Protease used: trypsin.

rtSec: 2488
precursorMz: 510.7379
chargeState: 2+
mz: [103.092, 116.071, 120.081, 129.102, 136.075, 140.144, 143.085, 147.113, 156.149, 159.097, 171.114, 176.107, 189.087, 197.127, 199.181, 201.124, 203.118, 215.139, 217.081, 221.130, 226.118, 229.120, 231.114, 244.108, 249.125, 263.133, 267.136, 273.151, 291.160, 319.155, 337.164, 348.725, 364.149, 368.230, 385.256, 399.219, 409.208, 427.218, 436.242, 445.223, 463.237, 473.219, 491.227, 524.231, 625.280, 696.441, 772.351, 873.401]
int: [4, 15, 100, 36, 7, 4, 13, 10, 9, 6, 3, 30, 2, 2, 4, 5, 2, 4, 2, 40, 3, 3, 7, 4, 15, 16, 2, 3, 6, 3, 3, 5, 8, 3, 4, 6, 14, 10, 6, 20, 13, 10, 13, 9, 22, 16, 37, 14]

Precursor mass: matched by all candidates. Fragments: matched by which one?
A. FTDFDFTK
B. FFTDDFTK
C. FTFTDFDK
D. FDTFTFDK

FTFTDFDK, option C. The number of matched b and y ions is 5 for A, 3 for B, 7 for C and 4 for D.

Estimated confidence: confident, 99%
Explained peaks:
| m/z | ion |
|---|---|
| 120.08 | imm F |
| 129.10 | y1-H2O+ |
| 147.11 | y1+ |
| 189.09 | int. TD-CO |
| 217.08 | int. TD |
| 221.13 | a2+ |
| 231.11 | b2-H2O+ |
| 249.13 | b2+ |
| 364.15 | int. FTD |
| 409.21 | y3+ |
| 524.23 | y4+ |
| 625.28 | y5+ |
| 772.35 | y6+ |
| 873.40 | y7+ |